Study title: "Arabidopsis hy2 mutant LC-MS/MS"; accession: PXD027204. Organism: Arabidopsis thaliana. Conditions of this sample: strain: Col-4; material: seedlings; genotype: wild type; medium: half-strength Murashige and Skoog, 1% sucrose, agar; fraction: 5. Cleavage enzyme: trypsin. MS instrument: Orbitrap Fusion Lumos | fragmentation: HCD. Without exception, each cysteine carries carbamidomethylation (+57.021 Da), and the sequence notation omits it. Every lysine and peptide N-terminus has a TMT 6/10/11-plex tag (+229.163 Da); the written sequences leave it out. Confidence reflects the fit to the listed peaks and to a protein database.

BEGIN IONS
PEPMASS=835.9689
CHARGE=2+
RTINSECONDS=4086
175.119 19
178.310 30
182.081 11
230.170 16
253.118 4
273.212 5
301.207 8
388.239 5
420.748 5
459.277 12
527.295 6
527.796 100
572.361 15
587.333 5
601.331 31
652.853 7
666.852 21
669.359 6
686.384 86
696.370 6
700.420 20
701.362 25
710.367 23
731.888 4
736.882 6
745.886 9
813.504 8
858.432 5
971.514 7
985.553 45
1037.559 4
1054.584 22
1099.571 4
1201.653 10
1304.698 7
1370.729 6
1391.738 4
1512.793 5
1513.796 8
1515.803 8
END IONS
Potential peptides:
1) ASAIQIGDPVSIDR: 99%
Molecular formula: C69[13C]4H124N19[15N]O24
Monoisotopic mass: 1669.9202 Da
Error: +1.8 ppm
Share of listed intensity explained: 42%
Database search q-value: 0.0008
Precursor neutral mass: 1669.923 Da
Peptide ends: one end was not made by the enzyme
Peaks accounted for:
mz,ion
175.12,y1
230.17,whole tag
273.21,a1
301.21,b1
388.24,b2
459.28,b3
572.36,b4
669.36,y6-NH3
686.38,y6
700.42,b5
813.50,b6
858.43,y8
971.51,y9
985.55,b8
1099.57,y10
1370.73,y13